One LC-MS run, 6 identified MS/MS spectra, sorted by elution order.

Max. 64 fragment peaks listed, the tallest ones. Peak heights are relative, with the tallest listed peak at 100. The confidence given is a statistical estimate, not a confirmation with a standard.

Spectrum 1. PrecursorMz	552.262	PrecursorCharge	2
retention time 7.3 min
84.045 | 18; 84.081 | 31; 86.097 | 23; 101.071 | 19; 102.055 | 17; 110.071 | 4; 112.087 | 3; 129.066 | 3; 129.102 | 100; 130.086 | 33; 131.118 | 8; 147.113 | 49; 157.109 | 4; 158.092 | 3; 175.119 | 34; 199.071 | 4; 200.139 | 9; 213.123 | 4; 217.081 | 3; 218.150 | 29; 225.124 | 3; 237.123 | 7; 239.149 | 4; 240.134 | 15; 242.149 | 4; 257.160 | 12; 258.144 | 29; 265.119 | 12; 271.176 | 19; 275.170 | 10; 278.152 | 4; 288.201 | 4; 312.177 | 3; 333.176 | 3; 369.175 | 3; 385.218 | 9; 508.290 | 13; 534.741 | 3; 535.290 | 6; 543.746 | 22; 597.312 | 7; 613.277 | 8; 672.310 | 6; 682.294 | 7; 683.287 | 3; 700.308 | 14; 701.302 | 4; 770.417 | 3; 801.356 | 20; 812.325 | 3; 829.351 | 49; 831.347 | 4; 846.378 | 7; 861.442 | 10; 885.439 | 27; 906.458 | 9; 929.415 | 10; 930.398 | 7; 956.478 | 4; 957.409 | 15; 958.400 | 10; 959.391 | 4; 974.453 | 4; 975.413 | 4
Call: RVEC[Nethylmaleimide]SEQK
Certainty: near certain, 98%
Intensity explained: 61%; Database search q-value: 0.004
Annotated peaks:
| m/z | ion |
|---|---|
| 147.113 | y1 +K |
| 275.170 | y2 +Q |
| 385.218 | b3 +RVE |
| 613.277 | b4 +C[Nethylmaleimide] |
| 700.308 | b5 +S |
| 829.351 | b6 +E |
| 957.409 | b7 +Q |
| 129.102 | y1-H2O |
| 130.086 | y1-NH3 |
| 257.160 | y2-H2O |
| 258.144 | y2-NH3 |
| 237.123 | y4-H2O++ |
| 239.149 | b2-NH3 |
| 682.294 | b5-H2O |
| 683.287 | b5-NH3 |
| 812.325 | b6-NH3 |
| 672.310 | a5 |
| 801.356 | a6 |
| 929.415 | a7 |
| 543.746 | precursor-NH3++ |
| 84.045 | imm. E-H2O |
| 84.081 | imm. K-NH3 |
| 101.071 | imm. Q |
| 102.055 | imm. E |
| 112.087 | imm. R-NH3 |
Probable co-eluting peptide: LQGTRVDDAK/2 at m/z 551.80, with y2 218.150, b2 242.149, y3 333.176, b7 770.417, y8 861.442, b8 885.439, b9 956.478

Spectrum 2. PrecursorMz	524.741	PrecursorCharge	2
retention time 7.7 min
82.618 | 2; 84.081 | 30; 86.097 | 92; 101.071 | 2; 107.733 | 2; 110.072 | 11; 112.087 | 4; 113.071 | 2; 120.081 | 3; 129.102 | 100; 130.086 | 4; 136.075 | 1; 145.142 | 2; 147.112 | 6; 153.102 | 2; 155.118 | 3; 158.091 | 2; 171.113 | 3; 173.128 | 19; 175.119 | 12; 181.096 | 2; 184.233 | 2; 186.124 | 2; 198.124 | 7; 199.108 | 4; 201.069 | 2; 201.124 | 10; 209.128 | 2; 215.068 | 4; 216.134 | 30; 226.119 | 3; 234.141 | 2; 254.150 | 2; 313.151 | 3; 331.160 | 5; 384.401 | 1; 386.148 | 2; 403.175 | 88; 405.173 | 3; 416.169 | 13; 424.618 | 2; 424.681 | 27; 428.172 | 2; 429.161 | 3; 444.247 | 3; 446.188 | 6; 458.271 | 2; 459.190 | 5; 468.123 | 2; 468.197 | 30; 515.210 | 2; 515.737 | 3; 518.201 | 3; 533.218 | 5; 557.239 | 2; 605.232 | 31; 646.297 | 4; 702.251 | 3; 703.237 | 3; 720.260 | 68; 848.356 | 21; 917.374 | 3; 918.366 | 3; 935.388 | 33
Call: ISKDSDC[Nethylmaleimide]R
Certainty: near certain, 99%
Intensity explained: 75%; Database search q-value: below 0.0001
Annotated peaks:
| m/z | ion |
|---|---|
| 175.119 | y1 +R |
| 403.175 | y2 +C[Nethylmaleimide] |
| 518.201 | y3 +D |
| 605.232 | y4 +S |
| 720.260 | y5 +D |
| 848.356 | y6 +K |
| 424.681 | y6++ |
| 935.388 | y7 +S |
| 468.197 | y7++ |
| 201.124 | b2 +IS |
| 444.247 | b4 +KD |
| 646.297 | b6 +SD |
| 158.091 | y1-NH3 |
| 386.148 | y2-NH3 |
| 702.251 | y5-H2O |
| 703.237 | y5-NH3 |
| 416.169 | y6-NH3++ |
| 917.374 | y7-H2O |
| 918.366 | y7-NH3 |
| 459.190 | y7-H2O++ |
| 173.128 | a2 |
| 515.737 | precursor-H2O++ |
| 198.124 | internal-SK-H2O |
| 216.134 | internal-SK |
| 313.151 | internal-SKD-H2O |
| 331.160 | internal-SKD |
| 446.188 | internal-KDSD |
| 84.081 | imm. K-NH3 |
| 86.097 | imm. L/I |
| 112.087 | imm. R-NH3 |

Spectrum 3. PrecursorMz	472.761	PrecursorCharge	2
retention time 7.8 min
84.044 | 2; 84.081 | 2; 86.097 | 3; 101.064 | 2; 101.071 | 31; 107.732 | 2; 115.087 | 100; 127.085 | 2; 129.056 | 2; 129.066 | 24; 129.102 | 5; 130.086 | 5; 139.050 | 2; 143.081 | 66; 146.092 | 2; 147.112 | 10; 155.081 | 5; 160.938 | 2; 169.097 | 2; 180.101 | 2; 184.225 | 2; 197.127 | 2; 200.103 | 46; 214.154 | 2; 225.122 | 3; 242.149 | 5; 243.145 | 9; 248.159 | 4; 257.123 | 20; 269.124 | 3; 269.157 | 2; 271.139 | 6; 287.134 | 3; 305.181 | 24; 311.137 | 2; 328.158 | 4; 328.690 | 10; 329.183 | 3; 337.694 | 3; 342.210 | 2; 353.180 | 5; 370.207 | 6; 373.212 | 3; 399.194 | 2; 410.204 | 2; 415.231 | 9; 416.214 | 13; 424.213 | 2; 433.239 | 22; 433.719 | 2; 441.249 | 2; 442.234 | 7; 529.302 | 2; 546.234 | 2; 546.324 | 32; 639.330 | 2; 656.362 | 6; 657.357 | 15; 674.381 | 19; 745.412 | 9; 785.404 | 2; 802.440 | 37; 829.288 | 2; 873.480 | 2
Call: AAGAQIQGTK
Certainty: near certain, 99%
Intensity explained: 89%; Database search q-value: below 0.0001
Annotated peaks:
| m/z | ion |
|---|---|
| 147.112 | y1 +K |
| 248.159 | y2 +T |
| 305.181 | y3 +G |
| 433.239 | y4 +Q |
| 546.324 | y5 +I |
| 674.381 | y6 +Q |
| 337.694 | y6++ |
| 745.412 | y7 +A |
| 373.212 | y7++ |
| 802.440 | y8 +G |
| 873.480 | y9 +A |
| 143.081 | b2 +AA |
| 200.103 | b3 +G |
| 271.139 | b4 +A |
| 399.194 | b5 +Q |
| 129.102 | y1-H2O |
| 130.086 | y1-NH3 |
| 415.231 | y4-H2O |
| 416.214 | y4-NH3 |
| 529.302 | y5-NH3 |
| 657.357 | y6-NH3 |
| 328.690 | y6-H2O++ |
| 329.183 | y6-NH3++ |
| 115.087 | a2 |
| 243.145 | a4 |
| 129.066 | internal-AG |
| 214.154 | internal-QI-CO |
| 242.149 | internal-QI |
| 257.123 | internal-GAQ |
| 269.124 | internal-QGT-H2O |
| 287.134 | internal-QGT |
| 328.158 | internal-AGAQ |
| 370.207 | internal-QIQ |
| 84.044 | imm. Q-NH3 |
| 84.081 | imm. K-NH3 |
| 86.097 | imm. L/I |
| 101.071 | imm. Q |

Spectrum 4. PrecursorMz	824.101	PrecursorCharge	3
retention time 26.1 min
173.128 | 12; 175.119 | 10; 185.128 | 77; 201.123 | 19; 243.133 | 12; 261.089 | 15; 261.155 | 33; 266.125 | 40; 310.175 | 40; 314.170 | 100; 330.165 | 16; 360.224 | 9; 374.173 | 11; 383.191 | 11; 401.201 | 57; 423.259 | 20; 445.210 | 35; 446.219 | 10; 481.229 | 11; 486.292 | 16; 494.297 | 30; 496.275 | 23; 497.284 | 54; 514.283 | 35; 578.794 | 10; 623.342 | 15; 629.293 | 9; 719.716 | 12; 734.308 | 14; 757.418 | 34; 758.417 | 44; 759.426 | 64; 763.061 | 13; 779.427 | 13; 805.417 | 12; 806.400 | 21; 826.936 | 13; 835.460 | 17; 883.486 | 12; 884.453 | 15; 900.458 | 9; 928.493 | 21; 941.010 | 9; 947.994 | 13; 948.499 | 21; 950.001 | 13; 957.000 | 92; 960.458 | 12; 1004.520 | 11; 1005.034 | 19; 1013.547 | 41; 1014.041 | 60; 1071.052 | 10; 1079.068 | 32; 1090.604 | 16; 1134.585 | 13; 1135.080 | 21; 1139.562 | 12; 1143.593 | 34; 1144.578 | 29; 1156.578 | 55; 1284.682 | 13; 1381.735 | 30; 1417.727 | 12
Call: AIEMLGGELGSKKPVHPNDHVNK
Certainty: near certain, 99%
Intensity explained: 53%; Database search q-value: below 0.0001
Annotated peaks:
| m/z | ion |
|---|---|
| 261.155 | y2 +NK |
| 360.224 | y3 +V |
| 497.284 | y4 +H |
| 960.458 | y8 |
| 1156.578 | y10 +PV |
| 578.794 | y10++ |
| 1284.682 | y11 +K |
| 835.460 | y15++ |
| 928.493 | y17++ +GE |
| 957.000 | y18++ +G |
| 1013.547 | y19++ +L |
| 1079.068 | y20++ +M |
| 719.716 | y20+++ |
| 1143.593 | y21++ +E |
| 185.128 | b2 +AI |
| 314.170 | b3 +E |
| 445.210 | b4 +M |
| 1139.562 | y10-NH3 |
| 826.936 | y15-NH3++ |
| 947.994 | y18-H2O++ |
| 948.499 | y18-NH3++ |
| 1005.034 | y19-NH3++ |
| 1134.585 | y21-H2O++ |
| 1135.080 | y21-NH3++ |
| 243.133 | internal-IE |
| 261.089 | internal-EM |
| 374.173 | internal-IEM |
| 1014.041 | y19++ isotope |

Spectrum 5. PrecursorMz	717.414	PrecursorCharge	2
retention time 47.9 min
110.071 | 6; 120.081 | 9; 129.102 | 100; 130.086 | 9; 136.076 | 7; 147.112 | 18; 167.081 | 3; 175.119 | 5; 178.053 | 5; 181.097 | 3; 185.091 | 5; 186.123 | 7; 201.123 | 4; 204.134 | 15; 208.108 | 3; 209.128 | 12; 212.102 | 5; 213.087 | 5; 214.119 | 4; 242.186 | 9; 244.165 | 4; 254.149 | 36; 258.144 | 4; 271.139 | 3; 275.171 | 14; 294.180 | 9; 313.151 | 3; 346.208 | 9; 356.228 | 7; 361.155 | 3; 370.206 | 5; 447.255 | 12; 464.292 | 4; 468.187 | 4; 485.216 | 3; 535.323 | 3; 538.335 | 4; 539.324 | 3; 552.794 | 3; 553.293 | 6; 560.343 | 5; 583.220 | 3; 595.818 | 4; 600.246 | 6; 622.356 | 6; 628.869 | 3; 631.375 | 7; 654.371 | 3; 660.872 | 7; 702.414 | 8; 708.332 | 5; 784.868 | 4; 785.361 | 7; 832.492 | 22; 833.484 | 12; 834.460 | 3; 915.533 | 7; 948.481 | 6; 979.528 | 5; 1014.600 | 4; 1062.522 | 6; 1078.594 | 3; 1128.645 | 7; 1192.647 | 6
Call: IKNVM[Oxidation]PLSAGLFK
Certainty: near certain, 99%
Intensity explained: 48%; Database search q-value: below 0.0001
Annotated peaks:
| m/z | ion |
|---|---|
| 147.112 | y1 +K |
| 294.180 | y2 +F |
| 535.323 | y5 +AGL |
| 622.356 | y6 +S |
| 832.492 | y8 +PL |
| 979.528 | y9 +M[Oxidation] |
| 1078.594 | y10 +V |
| 1192.647 | y11 +N |
| 660.872 | y12++ +K |
| 242.186 | b2 +IK |
| 356.228 | b3 +N |
| 129.102 | y1-H2O |
| 130.086 | y1-NH3 |
| 447.255 | y4-NH3 |
| 915.533 | y9-CH4SO |
| 1014.600 | y10-CH4SO |
| 1128.645 | y11-CH4SO |
| 628.869 | y12-CH4SO++ |
| 538.335 | b5-CH4SO |
| 361.155 | internal-NVM[Oxidation] |
| 120.081 | imm. F |

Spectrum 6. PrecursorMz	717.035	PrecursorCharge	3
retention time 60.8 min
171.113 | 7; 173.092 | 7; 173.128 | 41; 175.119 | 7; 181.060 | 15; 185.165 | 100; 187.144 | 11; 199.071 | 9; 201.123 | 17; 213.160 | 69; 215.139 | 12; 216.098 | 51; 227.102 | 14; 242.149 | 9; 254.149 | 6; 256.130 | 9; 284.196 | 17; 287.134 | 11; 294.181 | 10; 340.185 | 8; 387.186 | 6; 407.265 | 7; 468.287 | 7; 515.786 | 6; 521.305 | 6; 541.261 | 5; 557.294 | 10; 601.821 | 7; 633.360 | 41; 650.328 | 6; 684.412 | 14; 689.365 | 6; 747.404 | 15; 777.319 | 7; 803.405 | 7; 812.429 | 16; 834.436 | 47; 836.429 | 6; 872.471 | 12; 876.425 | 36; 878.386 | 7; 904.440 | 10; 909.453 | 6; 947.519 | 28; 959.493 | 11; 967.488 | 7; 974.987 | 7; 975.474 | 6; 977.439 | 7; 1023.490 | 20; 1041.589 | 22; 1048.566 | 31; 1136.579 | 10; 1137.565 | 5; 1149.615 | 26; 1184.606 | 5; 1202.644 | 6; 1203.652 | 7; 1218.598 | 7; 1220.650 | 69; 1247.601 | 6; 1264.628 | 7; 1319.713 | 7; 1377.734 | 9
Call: SQASGIEVIQLFPEKGNM[Oxidation]GK
Certainty: very likely, 90%
Intensity explained: 26%; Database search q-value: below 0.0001
Annotated peaks:
| m/z | ion |
|---|---|
| 650.328 | y6 |
| 876.425 | y8 +PE |
| 1023.490 | y9 +F |
| 1136.579 | y10 +L |
| 1264.628 | y11 +Q |
| 1377.734 | y12 +I |
| 689.365 | y12++ |
| 803.405 | y14++ +EV |
| 967.488 | y18++ |
| 216.098 | b2 +SQ |
| 287.134 | b3 +A |
| 812.429 | y8-CH4SO |
| 959.493 | y9-CH4SO |
| 1247.601 | y11-NH3 |
| 199.071 | b2-NH3 |
| 834.436 | b16-NH3++ |
| 387.186 | internal-SGIE |
Probable co-eluting peptide: IVATTLSNPELFK/2 at m/z 716.91, with b2 213.160, b3 284.196, y2 294.181, y3 407.265, y5 633.360, y6 747.404, y8 947.519, y9 1048.566, y10 1149.615, y11 1220.650, y12 1319.713

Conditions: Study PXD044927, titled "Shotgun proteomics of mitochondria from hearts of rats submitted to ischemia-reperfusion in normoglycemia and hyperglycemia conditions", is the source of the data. Sample species: Rattus norvegicus. Experimental condition: material: cardiac mitochondria; treatment: ex vivo ischemia-reperfusion; medium: hyperglycemic Krebs-Henseleit buffer. Cleaved with trypsin. Acquired on Q Exactive HF.